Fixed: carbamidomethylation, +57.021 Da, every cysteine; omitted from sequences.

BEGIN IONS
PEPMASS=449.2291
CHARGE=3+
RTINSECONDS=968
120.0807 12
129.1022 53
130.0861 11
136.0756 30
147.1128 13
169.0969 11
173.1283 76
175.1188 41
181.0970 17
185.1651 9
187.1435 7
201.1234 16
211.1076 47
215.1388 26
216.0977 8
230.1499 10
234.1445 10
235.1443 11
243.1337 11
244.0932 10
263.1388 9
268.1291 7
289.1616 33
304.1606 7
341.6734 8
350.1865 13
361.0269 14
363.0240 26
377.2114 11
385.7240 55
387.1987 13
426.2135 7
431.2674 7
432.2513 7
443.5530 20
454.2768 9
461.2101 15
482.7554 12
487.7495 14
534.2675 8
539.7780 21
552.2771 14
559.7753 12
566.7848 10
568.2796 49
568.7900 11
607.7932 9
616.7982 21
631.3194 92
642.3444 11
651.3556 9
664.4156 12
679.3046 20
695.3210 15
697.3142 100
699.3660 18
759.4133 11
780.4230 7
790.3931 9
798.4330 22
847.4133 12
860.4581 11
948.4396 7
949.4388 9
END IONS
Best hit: LEDQTKPFPDR, high, 99%
PTMs: none
Molecular formula: C59H92N16O20
Calculated mass: 1344.6674 Da
Error: -1.4 ppm
Bond coverage: 8 of 10
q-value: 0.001
Protein: Runt-related transcription factor 3 (RUNX3, Q13761)
Residues: 187-197
Precursor neutral mass: 1344.665 Da
Assignments: 175.1188 y1, 387.1987 y3, 534.2675 y4, 631.3194 y5, 759.4133 y6, 860.4581 y7, 552.2771 y9^2+, 616.7982 y10^2+, 243.1337 b2, 607.7932 y10-H2O^2+, 215.1388 a2, 443.5530 precursor-NH3^3+, 120.0807 imm F

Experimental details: The biological material was derived from Homo sapiens. The sample: strain: JVM2; material: nuclear protein extract; genotype: BioID2-SOX11 fusion; treatment: doxycycline 0.1 ug/mL and biotin 50 uM; time: 24 h; extract: streptavidin pull-down of biotinylated proteins. Proteins were proteolysed with trypsin. Spectra were acquired by HCD fragmentation; the instrument was Orbitrap Fusion Lumos.